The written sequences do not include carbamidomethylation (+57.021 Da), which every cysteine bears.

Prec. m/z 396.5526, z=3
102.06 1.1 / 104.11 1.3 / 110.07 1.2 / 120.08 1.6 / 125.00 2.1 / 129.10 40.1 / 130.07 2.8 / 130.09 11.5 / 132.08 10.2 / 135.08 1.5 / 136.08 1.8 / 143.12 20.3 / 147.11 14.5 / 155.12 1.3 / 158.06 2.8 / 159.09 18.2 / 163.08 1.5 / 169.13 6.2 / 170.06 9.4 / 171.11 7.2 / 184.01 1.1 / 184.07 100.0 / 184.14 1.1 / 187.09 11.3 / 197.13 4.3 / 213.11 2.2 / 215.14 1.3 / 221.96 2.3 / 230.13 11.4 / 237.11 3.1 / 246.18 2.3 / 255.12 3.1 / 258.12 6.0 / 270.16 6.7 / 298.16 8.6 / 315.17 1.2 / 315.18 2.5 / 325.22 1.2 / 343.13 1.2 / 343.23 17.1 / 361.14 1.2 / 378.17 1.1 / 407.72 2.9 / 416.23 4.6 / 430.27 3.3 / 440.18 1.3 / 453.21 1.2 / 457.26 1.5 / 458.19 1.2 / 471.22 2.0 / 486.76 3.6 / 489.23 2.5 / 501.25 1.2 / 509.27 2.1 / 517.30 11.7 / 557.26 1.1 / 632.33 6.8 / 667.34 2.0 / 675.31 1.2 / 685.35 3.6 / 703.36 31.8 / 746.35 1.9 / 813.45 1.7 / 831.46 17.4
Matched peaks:
  129.10 y1-18
  130.09 y1-17
  143.12 a2
  147.11 y1
  159.09 W immonium
  171.11 b2
  246.18 y2
  315.17 KAD internal
  325.22 y3-18
  343.23 y3
  361.14 ADSS internal
  407.72 y8-17^2+
  416.23 y8^2+
  430.27 y4
  457.26 AWKA internal
  501.25 WKAD internal
  509.27 y9^2+
  517.30 y5
  632.33 y6
  685.35 y7-18
  703.36 y7
  813.45 y8-18
  831.46 y8
Proposed peptide: VAWKADSSPVK
Chance of being right: 99%
Molecular formula: C54H86N14O16 | Calculated monoisotopic mass: 1186.6346 Da | Cleavages seen: 9 of 10 | Observed mass: 1186.636 Da

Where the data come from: Species sampled: Homo sapiens. The study asks why the celiac disease associated HLA-DQ variants DQ2.5, DQ2.2 and DQ7.5 carry different disease risks by comparing the self-peptides they present. HLA-DQ molecules were affinity purified from nine EBV-transformed B-lymphoblastoid cell lines, three per DQ type, and the bound peptides were eluted. Each cell line had two biological experiments, each run in triplicate by LC-MS/MS, for label-free relative quantification and binding motif analysis. Sample details: strain: EBV-transformed B-lymphoblastoid cell line; material: cells; medium: RPMI with 10% fetal calf serum; extract: HLA-DQ bound peptides, anti-DQ affinity purification and acid elution; method: nano-LC C18, Q Exactive data-dependent acquisition, positive mode. Fragmentation method: HCD.